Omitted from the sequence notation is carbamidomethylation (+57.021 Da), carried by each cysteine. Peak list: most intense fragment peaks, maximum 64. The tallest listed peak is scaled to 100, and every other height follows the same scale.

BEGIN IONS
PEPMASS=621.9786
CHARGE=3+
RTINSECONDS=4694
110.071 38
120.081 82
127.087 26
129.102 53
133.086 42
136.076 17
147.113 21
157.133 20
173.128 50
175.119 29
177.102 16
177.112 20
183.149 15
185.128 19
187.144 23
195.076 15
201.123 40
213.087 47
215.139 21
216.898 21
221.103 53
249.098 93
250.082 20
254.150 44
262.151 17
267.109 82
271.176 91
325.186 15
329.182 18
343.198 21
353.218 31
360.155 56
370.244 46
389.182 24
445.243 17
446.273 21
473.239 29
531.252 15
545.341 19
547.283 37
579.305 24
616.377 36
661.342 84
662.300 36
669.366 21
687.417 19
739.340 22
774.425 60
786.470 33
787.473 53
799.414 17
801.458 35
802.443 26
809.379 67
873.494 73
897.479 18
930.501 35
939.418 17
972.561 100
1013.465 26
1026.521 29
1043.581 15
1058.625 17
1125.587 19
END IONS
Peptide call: EHPDFLVEDLSHVQAK, 90%
Formula: C83H126N22O27
Calculated monoisotopic mass: 1862.9163 Da
Bond coverage: 6 of 15
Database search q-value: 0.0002
Organism: Phaffia rhodozyma
Order not fixed by the main ion series: E1-H2, P3-L6, D9-L10, S11-A15
Assignments: 147.113 = y1, 669.366 = y6, 897.479 = y8, 1026.521 = y9, 1125.587 = y10, 799.414 = y14++, 267.109 = b2, 739.340 = b6, 129.102 = y1-H2O, 201.123 = y2-NH3, 329.182 = y3-NH3, 249.098 = b2-H2O, 360.155 = PDF internal, 473.239 = PDFL internal, 110.071 = Imm-H, 120.081 = Imm-F
Likely also present: SLLENAAVTIGR/2 at m/z 622.35, with 175.119 = y1, 446.273 = y4, 545.341 = y5, 616.377 = y6, 687.417 = y7, 801.458 = y8, 930.501 = y9, 1043.581 = y10

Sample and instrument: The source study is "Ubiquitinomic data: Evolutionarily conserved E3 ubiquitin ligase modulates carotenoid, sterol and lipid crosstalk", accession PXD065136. The sample originates from Phaffia rhodozyma. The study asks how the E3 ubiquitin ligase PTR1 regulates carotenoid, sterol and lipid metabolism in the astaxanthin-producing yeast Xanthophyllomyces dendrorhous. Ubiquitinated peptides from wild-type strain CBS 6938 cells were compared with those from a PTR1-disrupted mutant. Experimental condition: strain: CBS 6938; genotype: wild type; material: cells; time: 12 h culture; extract: K-ε-GG ubiquitin remnant peptide enrichment. Proteins were subjected to digestion with trypsin. Mass spectrometer: Q Exactive HF-X. Fragmentation method: HCD.